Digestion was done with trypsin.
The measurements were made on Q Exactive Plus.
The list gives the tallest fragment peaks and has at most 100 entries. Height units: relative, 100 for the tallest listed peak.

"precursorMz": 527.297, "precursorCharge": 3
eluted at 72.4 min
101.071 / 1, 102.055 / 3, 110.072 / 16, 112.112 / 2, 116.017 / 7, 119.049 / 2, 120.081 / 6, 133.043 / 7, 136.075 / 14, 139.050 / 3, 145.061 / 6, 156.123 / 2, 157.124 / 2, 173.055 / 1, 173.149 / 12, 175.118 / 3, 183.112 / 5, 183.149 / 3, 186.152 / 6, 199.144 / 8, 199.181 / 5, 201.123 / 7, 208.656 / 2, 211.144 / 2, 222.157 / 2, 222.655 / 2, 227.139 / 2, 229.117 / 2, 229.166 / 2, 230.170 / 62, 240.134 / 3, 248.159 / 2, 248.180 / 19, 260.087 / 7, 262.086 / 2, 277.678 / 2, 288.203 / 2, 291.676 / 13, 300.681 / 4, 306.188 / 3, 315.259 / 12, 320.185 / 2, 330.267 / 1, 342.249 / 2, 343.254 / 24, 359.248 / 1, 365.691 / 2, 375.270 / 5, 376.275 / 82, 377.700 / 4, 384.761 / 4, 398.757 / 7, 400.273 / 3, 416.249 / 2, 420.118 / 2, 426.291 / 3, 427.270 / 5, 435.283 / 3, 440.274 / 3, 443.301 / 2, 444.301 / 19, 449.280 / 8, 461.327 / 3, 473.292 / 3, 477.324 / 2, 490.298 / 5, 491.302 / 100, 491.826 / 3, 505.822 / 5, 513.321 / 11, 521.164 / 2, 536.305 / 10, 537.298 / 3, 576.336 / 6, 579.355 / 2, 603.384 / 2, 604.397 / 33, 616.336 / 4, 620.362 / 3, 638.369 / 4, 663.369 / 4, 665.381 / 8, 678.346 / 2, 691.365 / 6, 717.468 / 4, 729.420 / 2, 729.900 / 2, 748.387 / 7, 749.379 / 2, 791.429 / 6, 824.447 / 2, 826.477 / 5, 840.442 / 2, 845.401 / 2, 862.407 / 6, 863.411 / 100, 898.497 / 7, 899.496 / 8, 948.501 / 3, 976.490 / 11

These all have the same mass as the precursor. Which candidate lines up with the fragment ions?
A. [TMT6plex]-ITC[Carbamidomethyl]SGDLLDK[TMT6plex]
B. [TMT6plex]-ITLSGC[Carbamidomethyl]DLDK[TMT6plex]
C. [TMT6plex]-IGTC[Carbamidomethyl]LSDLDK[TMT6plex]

The answer is A, [TMT6plex]-ITC[Carbamidomethyl]SGDLLDK[TMT6plex].

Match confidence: 99%
Annotation: 376.275: y1 +K[TMT6plex], 491.302: y2 +D, 717.468: y4 +LL, 343.254: b1 +[TMT6plex]-I, 444.301: b2 +T, 691.365: b4 +C[Carbamidomethyl]S, 748.387: b5 +G, 863.411: b6 +D, 976.490: b7 +L, 359.248: y1-NH3, 473.292: y2-H2O, 426.291: b2-H2O, 845.401: b6-H2O, 315.259: a1, 576.336: a3, 663.369: a4, 948.501: a7, 145.061: internal-SG, 173.055: internal-GD, 201.123: internal-DL-CO, 229.117: internal-DL, 260.087: internal-SGD, 262.086: internal-TC[Carbamidomethyl], 420.118: internal-C[Carbamidomethyl]SGD, 133.043: imm. C(cam), 230.170: cleaved tag